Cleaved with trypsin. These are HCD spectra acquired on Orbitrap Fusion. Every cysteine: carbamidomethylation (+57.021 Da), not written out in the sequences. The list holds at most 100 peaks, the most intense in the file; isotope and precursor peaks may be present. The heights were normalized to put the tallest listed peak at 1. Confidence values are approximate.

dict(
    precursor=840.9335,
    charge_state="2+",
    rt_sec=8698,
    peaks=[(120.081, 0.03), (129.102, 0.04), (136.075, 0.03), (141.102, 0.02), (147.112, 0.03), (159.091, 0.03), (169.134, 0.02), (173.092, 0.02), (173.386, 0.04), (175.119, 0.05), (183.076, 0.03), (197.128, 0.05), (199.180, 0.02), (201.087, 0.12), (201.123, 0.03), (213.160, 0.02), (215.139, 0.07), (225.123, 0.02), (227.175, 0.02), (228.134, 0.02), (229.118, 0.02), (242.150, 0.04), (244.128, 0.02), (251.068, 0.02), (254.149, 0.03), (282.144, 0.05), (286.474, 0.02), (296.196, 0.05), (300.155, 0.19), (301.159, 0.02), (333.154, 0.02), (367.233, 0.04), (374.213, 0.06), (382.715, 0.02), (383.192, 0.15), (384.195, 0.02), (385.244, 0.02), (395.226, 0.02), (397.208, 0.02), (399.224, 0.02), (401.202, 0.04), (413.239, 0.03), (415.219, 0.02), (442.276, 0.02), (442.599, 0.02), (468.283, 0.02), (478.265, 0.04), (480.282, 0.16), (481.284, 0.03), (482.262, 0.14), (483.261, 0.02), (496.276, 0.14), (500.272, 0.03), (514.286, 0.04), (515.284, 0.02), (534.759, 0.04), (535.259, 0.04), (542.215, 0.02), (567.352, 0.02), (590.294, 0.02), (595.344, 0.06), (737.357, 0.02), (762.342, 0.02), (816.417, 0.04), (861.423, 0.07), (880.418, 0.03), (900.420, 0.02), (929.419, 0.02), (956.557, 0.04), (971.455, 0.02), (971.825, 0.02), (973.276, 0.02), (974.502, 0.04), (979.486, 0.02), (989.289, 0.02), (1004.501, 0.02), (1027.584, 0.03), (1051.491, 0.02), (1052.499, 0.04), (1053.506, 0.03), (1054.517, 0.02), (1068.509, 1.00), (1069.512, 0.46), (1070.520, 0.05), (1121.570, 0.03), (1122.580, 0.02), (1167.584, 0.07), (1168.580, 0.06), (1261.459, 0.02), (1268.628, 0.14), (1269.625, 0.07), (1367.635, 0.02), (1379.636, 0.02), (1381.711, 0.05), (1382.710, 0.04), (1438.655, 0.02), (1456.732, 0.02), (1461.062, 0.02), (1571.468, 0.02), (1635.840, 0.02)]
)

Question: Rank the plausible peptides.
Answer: EAVITVPAYFTDAQR
Confidence in the match: 99%

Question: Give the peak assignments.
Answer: 1068.509 (y9); 1069.512 (y9 iso1); 300.155 (b3); 1268.628 (y11); 496.276 (b5-H2O); 201.087 (b2); 1269.625 (y11 iso1); 215.139 (internal IT); 1167.584 (y10); 374.213 (y3); 595.344 (b6-H2O); 1168.580 (y10 iso1); 1381.711 (y12); 197.128 (internal VP); 175.119 (y1); 282.144 (b3-H2O); 1070.520 (y9 iso2); 514.286 (b5); 534.759 (y9^2); 1382.710 (y12 iso1); 535.259 (y9^2 iso1); 136.075 (immonium Y); 183.076 (b2-H2O); 120.081 (immonium F); 413.239 (b4); 201.123 (internal TV); 971.455 (y8); 395.226 (b4-H2O); 1051.491 (y9-NH3); 385.244 (a4); 301.159 (b3 iso1); 900.420 (y7); 515.284 (b5 iso1); 213.160 (internal VI); 737.357 (y6); 173.092 (a2); 590.294 (y5); 169.134 (internal VP-CO)

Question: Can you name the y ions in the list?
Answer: y1, y3, y5, y6, y7, y8, y9, y10, y11 and y12.

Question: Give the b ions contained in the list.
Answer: b2, b3, b4 and b5.